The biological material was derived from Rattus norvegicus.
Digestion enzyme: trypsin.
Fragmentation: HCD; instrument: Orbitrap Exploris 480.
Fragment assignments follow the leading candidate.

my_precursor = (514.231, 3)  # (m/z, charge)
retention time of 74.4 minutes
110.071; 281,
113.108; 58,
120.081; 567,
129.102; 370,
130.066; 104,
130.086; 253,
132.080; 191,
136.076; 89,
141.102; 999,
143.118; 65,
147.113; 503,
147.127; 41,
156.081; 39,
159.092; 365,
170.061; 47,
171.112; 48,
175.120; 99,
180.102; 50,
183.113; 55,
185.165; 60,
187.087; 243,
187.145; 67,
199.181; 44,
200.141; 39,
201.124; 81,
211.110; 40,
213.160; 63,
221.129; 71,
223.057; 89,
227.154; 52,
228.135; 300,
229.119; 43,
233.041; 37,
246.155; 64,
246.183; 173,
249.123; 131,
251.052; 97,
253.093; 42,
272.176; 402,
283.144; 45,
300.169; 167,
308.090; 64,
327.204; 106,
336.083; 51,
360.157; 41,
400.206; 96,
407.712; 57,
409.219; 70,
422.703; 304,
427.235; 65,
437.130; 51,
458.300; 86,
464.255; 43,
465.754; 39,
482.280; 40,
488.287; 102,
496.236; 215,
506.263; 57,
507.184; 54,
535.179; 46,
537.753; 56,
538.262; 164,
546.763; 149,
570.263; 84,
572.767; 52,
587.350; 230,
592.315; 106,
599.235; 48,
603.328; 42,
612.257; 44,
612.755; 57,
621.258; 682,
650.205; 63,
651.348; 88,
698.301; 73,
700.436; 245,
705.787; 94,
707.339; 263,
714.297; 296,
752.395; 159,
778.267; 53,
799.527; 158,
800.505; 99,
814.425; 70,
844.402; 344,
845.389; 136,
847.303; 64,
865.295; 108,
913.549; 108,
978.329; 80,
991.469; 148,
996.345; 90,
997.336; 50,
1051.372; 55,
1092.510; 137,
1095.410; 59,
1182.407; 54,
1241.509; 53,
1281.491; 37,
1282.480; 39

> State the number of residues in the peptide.
12 residues.

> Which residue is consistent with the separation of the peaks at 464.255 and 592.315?
The distance between the peaks is 128.060, which fits the residue mass of glutamine (Q), 128.059.

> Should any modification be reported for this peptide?
Yes, specifically methylthio (MMTS) blocking on C3.

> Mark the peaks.
147.113 = y1, 246.183 = y2, 464.255 = y4, 592.315 = y5, 707.339 = y6, 844.402 = y7, 422.703 = y7(2+), 991.469 = y8, 496.236 = y8(2+), 1092.510 = y9, 546.763 = y9(2+), 1241.509 = y10, 621.258 = y10(2+), 714.297 = y11(2+), 300.169 = b2, 129.102 = y1-18, 130.086 = y1-17, 537.753 = y9-18(2+), 612.257 = y10-18(2+), 612.755 = y10-17(2+), 705.787 = y11-17(2+), 272.176 = a2, 221.129 = internal TF-28, 223.057 = internal C(+45.99)T-28, 233.041 = internal C(+45.99)T-18, 249.123 = internal TF, 251.052 = internal C(+45.99)T, 253.093 = internal HD, 308.090 = internal WC(+45.99)-28, 336.083 = internal WC(+45.99), 437.130 = internal WC(+45.99)T, 535.179 = internal C(+45.99)TFH, 110.071 = immonium H, 120.081 = immonium F, 159.092 = immonium W

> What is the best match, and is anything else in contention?
LWC(+45.99)TFHDQSMVK (high)
Likely co-fragmented peptide: EFTLEFSR (2+, m/z 514.76): 175.120 = y1, 409.219 = y3, 538.262 = y4, 651.348 = y5, 752.395 = y6